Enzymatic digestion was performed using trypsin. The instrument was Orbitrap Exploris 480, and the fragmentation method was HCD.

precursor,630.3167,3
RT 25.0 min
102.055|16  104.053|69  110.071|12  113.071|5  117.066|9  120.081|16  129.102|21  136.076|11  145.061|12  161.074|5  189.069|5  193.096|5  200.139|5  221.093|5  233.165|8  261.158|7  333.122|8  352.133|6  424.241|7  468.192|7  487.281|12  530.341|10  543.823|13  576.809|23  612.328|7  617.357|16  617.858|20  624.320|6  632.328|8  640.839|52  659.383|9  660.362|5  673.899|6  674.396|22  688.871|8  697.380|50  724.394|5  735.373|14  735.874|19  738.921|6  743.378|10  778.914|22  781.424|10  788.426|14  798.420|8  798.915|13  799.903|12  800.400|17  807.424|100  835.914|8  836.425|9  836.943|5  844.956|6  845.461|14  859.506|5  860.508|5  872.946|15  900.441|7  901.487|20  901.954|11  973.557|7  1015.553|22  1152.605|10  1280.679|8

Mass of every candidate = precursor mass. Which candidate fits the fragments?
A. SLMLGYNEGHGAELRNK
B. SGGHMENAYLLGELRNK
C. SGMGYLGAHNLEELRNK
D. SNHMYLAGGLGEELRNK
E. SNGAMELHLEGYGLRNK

SGMGYLGAHNLEELRNK, candidate C. Match counts for b and y ions: 3 for A, 5 for B, 16 for C, 6 for D and 2 for E.

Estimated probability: 0.99
Explained peaks: 261.158 y2; 530.341 y4; 659.383 y5; 788.426 y6; 1015.553 y8; 1152.605 y9; 576.809 y9^2+; 612.328 y10^2+; 1280.679 y11; 640.839 y11^2+; 697.380 y12^2+; 778.914 y13^2+; 807.424 y14^2+; 872.946 y15^2+; 145.061 b2; 333.122 b4; 129.102 y1-H2O; 632.328 y11-NH3^2+; 688.871 y12-NH3^2+; 798.420 y14-H2O^2+; 798.915 y14-NH3^2+; 117.066 a2; 161.074 internal-GM-CO; 189.069 internal-GM; 193.096 internal-GY-CO; 221.093 internal-GY; 352.133 internal-MGY; 102.055 imm. E; 104.053 imm. M; 110.071 imm. H; 136.076 imm. Y